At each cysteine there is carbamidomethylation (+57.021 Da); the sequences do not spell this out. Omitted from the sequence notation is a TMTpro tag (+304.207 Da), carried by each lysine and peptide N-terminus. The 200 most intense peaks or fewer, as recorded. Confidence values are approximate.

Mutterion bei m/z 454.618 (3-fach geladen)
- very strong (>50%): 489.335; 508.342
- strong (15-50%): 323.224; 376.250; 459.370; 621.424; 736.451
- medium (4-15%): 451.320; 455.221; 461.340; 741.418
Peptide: AIHDLGK
Reliability: 0.99
Mods: only the fixed ones
Chemical formula: C49[13C]14H106N12[15N]4O16
Monoisotopic mass: 1360.8324 Da
Intensity explained: 88%
Cleavages seen: 6 of 6
Source protein: Protein HTATIP2 (HTATIP2, Q9BUP3)
Observed mass: 1360.832 Da
Order not fixed by the main ion series: none
Matched peaks: 451.32 y1, 508.34 y2, 621.42 y3, 736.45 y4, 376.25 b1, 489.34 b2, 741.42 b4, 461.34 a2

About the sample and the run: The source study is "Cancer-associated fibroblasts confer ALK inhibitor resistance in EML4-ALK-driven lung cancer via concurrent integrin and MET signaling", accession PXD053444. Material from Homo sapiens was analysed. Recorded for this sample: run type: fraction series; extract: whole proteome (no phospho-enrichment); tmt channels: vehicle (DMSO) or ALK inhibitor (AL1), monoculture or coculture with fibroblasts, 4 replicates each; fraction: 17. Digestion: trypsin. Spectrometer: Q Exactive.